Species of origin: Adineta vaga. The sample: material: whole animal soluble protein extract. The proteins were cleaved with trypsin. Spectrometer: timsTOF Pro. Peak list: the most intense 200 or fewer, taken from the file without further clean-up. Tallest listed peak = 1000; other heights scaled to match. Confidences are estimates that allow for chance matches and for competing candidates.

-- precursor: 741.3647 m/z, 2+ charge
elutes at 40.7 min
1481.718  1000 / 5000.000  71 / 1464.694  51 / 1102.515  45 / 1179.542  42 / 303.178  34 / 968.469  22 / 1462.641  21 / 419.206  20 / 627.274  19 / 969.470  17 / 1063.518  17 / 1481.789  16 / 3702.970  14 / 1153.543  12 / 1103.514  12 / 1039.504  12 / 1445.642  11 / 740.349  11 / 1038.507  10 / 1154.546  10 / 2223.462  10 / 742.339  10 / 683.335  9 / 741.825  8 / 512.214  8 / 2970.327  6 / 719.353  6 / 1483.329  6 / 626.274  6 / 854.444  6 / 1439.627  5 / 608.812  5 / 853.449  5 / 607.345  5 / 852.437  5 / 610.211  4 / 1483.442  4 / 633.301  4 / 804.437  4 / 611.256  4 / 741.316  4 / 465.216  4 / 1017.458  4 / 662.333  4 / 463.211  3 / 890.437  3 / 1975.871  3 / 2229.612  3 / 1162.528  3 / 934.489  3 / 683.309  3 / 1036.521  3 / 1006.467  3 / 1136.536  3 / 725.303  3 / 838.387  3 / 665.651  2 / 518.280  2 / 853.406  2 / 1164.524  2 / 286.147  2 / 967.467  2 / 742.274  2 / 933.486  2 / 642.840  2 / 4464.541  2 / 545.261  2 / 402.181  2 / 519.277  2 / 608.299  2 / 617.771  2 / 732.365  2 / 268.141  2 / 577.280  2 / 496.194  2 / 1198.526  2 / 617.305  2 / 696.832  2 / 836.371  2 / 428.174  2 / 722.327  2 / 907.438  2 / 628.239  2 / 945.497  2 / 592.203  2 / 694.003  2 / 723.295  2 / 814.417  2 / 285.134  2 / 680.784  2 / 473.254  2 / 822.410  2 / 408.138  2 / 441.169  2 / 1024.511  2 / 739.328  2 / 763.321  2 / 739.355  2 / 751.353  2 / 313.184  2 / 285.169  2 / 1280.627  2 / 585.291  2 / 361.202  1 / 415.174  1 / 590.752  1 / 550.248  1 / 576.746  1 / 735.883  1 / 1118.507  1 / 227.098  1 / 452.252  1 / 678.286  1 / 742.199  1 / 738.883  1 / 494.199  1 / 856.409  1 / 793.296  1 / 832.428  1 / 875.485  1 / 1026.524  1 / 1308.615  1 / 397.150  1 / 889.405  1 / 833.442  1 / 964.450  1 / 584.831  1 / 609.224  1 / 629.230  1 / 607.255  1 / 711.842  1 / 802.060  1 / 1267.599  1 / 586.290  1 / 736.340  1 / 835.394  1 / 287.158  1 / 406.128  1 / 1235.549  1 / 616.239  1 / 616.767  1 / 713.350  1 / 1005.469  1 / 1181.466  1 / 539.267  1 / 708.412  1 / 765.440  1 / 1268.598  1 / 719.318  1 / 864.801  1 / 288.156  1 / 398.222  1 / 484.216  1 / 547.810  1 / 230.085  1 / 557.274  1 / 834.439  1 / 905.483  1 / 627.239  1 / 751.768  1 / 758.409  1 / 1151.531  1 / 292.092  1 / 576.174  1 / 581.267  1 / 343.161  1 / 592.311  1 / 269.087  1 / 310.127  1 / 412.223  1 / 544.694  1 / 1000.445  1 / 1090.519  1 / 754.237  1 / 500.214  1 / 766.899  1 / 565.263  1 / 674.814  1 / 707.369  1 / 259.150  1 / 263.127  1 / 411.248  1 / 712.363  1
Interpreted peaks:
303.178 → y2 +QR
907.438 → y8
964.450 → y9 +G
1063.518 → y10 +V
419.206 → b3 +RFD
518.280 → b4 +V
662.333 → b6 +GS
719.353 → b7 +G
832.428 → b8 +L
933.486 → b9 +T
1179.542 → b11 +MD
285.169 → y2-H2O
286.147 → y2-NH3
889.405 → y8-H2O
1308.615 → y12-NH3
402.181 → b3-NH3
557.274 → b5-H2O
814.417 → b8-H2O
1162.528 → b11-NH3
581.267 → b11-H2O++
804.437 → a8
905.483 → a9
732.365 → precursor-H2O++
1481.718 → precursor
934.489 → b9 13C
ID: RFDVGSGLTMDQR
ID confidence: 60%
Next best: none found
Neutral mass: 1480.715 Da
Probably mixed in: DPNNADLLYC[Carbamidomethyl]QR (2+, m/z 739.85): b4 441.169, y3 463.211, b5 512.214, y4 626.274, b6 627.239, y5 739.355, y6 852.437, b8 853.406, y7 967.467, y8 1038.507